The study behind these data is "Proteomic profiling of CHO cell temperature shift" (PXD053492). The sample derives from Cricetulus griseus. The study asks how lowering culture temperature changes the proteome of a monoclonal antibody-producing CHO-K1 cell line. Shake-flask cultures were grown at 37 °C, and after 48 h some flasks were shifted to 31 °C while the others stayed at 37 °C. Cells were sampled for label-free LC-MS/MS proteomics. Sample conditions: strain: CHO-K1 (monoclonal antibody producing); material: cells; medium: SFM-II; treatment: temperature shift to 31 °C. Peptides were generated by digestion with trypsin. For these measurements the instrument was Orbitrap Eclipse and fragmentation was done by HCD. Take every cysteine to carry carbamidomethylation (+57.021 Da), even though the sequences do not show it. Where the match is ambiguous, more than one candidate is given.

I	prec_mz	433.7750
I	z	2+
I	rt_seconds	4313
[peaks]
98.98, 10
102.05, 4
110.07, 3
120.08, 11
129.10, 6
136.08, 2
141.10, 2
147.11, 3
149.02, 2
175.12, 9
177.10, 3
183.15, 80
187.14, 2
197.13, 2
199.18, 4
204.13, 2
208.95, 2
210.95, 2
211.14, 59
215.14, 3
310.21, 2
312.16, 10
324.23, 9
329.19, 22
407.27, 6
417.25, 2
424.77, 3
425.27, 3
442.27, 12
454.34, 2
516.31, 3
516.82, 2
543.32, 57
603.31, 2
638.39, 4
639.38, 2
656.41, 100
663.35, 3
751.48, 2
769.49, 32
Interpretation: PLLTIPGR, probability 0.99
Elemental formula: C40H71N11O10
Explained intensity: 85%
Specificity: one end was not made by the enzyme
Assignments:
  175.12 y1
  329.19 y3
  442.27 y4
  543.32 y5
  656.41 y6
  769.49 y7
  211.14 b2
  324.23 b3
  425.27 b4
  312.16 y3-NH3
  638.39 y6-H2O
  639.38 y6-NH3
  751.48 y7-H2O
  407.27 b4-H2O
  183.15 a2
  424.77 p-H2O++
  187.14 internal LT-CO
  197.13 internal LT-H2O
  215.14 internal LT